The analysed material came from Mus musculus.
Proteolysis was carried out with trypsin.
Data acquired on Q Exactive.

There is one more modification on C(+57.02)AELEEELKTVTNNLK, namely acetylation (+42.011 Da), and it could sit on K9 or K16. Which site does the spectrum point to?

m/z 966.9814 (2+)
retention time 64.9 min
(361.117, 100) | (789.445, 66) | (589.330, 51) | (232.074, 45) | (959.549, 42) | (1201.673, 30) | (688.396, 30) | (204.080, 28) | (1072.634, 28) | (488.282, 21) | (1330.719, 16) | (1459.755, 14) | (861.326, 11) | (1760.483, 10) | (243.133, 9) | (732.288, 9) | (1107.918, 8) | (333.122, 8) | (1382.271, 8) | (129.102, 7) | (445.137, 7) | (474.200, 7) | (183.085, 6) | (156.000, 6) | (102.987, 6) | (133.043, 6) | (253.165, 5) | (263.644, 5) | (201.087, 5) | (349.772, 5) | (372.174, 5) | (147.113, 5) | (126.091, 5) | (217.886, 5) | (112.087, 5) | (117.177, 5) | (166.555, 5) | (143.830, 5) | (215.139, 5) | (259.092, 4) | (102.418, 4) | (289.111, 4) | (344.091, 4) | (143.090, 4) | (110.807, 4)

Modification at K9 explains y5 at 589.330, y6 at 688.396 and y7 at 789.445; modification at K16 does not. K9 carries the modification: C(+57.02)AELEEELK(+42.01)TVTNNLK.

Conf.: 99%
Labelled peaks: 147.113 y1, 488.282 y4, 589.330 y5, 688.396 y6, 789.445 y7, 959.549 y8, 1072.634 y9, 1201.673 y10, 1330.719 y11, 1459.755 y12, 232.074 b2, 361.117 b3, 474.200 b4, 732.288 b6, 861.326 b7, 129.102 y1-H2O, 133.043 a1, 204.080 a2, 333.122 a3, 201.087 int(AE), 215.139 int(EL-CO), 243.133 int(EL), 259.092 int(EE), 372.174 int(ELE), 126.091 Imm-K(ac)-NH3